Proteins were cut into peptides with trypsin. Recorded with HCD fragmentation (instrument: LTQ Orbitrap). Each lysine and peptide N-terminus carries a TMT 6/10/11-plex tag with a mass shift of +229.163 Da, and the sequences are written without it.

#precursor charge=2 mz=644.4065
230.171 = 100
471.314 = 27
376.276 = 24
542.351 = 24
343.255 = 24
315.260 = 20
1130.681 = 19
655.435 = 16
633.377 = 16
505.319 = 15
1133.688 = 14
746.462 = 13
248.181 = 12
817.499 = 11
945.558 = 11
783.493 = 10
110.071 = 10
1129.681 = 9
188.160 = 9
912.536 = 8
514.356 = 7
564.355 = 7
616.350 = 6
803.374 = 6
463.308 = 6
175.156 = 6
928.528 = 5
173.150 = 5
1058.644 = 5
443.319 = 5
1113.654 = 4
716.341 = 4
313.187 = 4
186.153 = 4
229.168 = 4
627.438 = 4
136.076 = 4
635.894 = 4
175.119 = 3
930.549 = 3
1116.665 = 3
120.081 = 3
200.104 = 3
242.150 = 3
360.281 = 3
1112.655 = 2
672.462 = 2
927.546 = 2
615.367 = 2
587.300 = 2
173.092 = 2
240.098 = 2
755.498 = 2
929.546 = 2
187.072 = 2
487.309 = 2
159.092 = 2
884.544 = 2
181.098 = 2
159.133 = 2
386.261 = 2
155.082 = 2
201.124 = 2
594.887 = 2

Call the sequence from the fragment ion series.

The precursor ion (m/z 644.4065, charge 2+) has a neutral mass of 1286.798 Da.

y series, C-terminal end first, starting from the mass of water plus a proton (19.018):
y1 376.276: +357.258 = K(+229.16)
y2 505.319: +129.043 = E
y3 633.377: +128.058 = Q
y4 746.462: +113.085 = L/I
y5 817.499: +71.037 = A
y6 945.558: +128.059 = Q
Remaining mass between the last y ion and MH+: 342.25 = L/I with the terminal +229.16

b ions, from the N-terminus, starting at a proton (1.007):
b1 343.255: +342.248 = L/I with the terminal +229.16
b2 471.314: +128.059 = Q
b3 542.351: +71.037 = A
b4 655.435: +113.084 = L/I
b5 783.493: +128.058 = Q
b6 912.536: +129.043 = E
Last b ion to whole peptide (MH+, less water): 357.26 = K(+229.16)

The peptide comes out as LQALQEK, calculated mass 1286.796 Da. Caveat: nothing in these steps tells L from I.

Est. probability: 0.99
Marked peaks: 376.276 [y1], 505.319 [y2], 633.377 [y3], 746.462 [y4], 817.499 [y5], 945.558 [y6], 343.255 [b1], 471.314 [b2], 542.351 [b3], 655.435 [b4], 783.493 [b5], 912.536 [b6], 487.309 [y2-H2O], 615.367 [y3-H2O], 616.350 [y3-NH3], 927.546 [y6-H2O], 928.528 [y6-NH3], 315.260 [a1], 443.319 [a2], 514.356 [a3], 627.438 [a4], 755.498 [a5], 884.544 [a6], 635.894 [precursor-NH3^2+], 200.104 [int. QA], 242.150 [int. LQ], 313.187 [int. QAL], 230.171 [intact tag]
Likely also present: NNEESPTATVAEQGEDITSK, charge 4, m/z 645.33; its peaks: 463.308 [y2], 564.355 [y3], 587.300 [b3], 716.341 [b4], 803.374 [b5]